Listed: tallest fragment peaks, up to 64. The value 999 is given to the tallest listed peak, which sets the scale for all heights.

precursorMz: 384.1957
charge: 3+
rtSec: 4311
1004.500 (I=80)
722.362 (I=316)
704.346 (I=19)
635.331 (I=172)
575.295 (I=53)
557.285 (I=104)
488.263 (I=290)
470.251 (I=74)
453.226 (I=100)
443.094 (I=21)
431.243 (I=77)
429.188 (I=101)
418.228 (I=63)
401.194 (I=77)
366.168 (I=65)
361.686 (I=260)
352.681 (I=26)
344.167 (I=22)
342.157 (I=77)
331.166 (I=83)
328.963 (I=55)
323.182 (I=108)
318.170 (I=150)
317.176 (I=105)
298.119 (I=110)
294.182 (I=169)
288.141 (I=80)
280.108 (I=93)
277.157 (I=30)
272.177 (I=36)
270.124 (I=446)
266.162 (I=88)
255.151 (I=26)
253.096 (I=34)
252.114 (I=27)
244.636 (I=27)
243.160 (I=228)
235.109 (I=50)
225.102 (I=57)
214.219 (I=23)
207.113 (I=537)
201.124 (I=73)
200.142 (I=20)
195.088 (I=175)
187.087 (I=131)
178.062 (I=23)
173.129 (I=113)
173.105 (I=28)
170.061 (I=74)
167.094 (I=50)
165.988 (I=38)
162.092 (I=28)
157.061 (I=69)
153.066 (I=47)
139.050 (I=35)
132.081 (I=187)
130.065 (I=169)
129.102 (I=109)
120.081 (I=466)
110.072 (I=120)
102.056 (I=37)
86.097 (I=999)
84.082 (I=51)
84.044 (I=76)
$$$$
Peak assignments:
imm. E-H2O	84.044
imm. K-NH3	84.082
imm. L/I	86.097
a1	102.056
imm. H	110.072
imm. F	120.081
internal GH-CO	167.094
internal LS-CO	173.129
internal GH	195.088
internal LS	201.124
internal SF-CO	207.113
internal SF	235.109
y4++	244.636
internal HK	266.162
y2-NH3	277.157
y2	294.182
b2-H2O	298.119
y5++	318.170
internal GHK	323.182
internal FGH	342.157
y6-H2O++	352.681
y6++	361.686
y7++	418.228
internal SFGH	429.188
y3	431.243
y4-H2O	470.251
y4	488.263
y5	635.331
y6	722.362
y8-NH3	1004.500
Candidate peptides:
1. EWLSFGHKF, 0.60
2. EWISFGHKF, 0.40
The sequence fits with Ile and with Leu.
Observed mass: 1149.565 Da

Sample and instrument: Origin (species): Homo sapiens. Sample conditions: extract: MHC class I immunoprecipitated peptides. Enzyme: none (no digestion step). The mass spectrometer used for acquisition was orbitrap.